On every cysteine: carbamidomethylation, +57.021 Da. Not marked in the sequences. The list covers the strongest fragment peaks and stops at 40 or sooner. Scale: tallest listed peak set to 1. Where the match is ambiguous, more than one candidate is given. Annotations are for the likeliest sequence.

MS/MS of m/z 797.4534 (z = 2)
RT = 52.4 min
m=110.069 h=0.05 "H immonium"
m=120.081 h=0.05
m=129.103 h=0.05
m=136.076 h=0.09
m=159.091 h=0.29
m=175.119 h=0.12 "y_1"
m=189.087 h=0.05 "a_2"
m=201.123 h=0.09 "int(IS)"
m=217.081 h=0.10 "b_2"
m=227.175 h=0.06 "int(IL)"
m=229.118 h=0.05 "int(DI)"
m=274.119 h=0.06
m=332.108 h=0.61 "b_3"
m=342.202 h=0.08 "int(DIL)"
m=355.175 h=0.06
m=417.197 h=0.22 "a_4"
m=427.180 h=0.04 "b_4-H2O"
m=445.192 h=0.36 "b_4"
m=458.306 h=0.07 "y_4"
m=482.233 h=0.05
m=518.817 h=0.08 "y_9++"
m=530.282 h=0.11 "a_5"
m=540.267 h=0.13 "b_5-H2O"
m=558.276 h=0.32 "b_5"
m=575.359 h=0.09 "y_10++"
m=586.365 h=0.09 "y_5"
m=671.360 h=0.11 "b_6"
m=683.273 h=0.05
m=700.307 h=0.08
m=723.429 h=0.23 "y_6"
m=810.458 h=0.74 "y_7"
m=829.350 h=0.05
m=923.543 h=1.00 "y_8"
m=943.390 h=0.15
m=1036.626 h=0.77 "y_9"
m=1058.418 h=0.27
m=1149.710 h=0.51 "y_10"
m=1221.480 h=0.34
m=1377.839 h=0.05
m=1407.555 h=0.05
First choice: SEDILIISHQAVIR [high, 99%]
Theoretical neutral mass: 1592.8886 Da
Mass error: +2.3 ppm
Explained intensity: 78%
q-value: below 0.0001
Source protein: fructose-2,6-bisphosphate 2-phosphatase (SMACR_08713, A0A8S8ZIY7)
Protein's organism: Sordaria macrospora

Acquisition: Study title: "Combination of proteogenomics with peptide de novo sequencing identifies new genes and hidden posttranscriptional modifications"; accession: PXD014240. The sample analysed here came from Sordaria macrospora. Proteolysis was carried out with trypsin.